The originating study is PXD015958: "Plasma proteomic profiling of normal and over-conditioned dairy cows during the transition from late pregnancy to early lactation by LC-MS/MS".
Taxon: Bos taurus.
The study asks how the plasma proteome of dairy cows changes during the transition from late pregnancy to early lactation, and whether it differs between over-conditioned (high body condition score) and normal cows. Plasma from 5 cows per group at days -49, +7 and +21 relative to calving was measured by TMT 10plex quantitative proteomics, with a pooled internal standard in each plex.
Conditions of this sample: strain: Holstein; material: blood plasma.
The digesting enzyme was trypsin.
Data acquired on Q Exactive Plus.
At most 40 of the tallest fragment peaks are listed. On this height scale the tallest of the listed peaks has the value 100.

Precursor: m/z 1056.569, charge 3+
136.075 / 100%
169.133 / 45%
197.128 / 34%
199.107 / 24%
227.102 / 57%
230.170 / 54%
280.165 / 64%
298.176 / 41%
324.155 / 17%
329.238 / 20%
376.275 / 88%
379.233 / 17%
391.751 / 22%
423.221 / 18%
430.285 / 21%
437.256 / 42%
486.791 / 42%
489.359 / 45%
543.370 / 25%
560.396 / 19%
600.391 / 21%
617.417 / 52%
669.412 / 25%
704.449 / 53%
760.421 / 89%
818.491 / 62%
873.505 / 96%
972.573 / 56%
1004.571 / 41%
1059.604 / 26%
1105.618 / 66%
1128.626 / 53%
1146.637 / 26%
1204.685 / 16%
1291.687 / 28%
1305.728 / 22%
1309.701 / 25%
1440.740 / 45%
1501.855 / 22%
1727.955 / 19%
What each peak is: {"376.28": "y1", "489.36": "y2", "560.40": "y3", "617.42": "y4", "704.45": "y5", "818.49": "y6", "1004.57": "y7", "1105.62": "y8", "1204.69": "y9", "1305.73": "y10", "1501.86": "y12", "1727.96": "y14", "329.24": "b1", "430.29": "b2", "543.37": "b3", "600.39": "b4", "760.42": "b5", "873.51": "b6", "972.57": "b7", "1059.60": "b8", "1146.64": "b9", "1309.70": "b10", "1440.74": "b11", "1128.63": "b9-H2O", "1291.69": "b10-H2O", "169.13": "internal PV-CO", "197.13": "internal PV", "199.11": "internal PE-CO", "227.10": "internal PE", "280.17": "internal PVT-H2O", "298.18": "internal PVT", "324.16": "internal PEP", "423.22": "internal PEPV", "136.08": "immonium Y", "230.17": "whole tag"}
Best candidate: [+229.1629]-VTLGC[+57.0215]LVSSYMPEPVTVTWNSGALK[+229.1629]
How sure: confident
Modified residues: a TMT 6/10/11-plex tag on the N-terminus, carbamidomethylation on C5 and a TMT 6/10/11-plex tag on K25
Calculated monoisotopic mass: 3166.6812 Da
Intensity explained: 91%
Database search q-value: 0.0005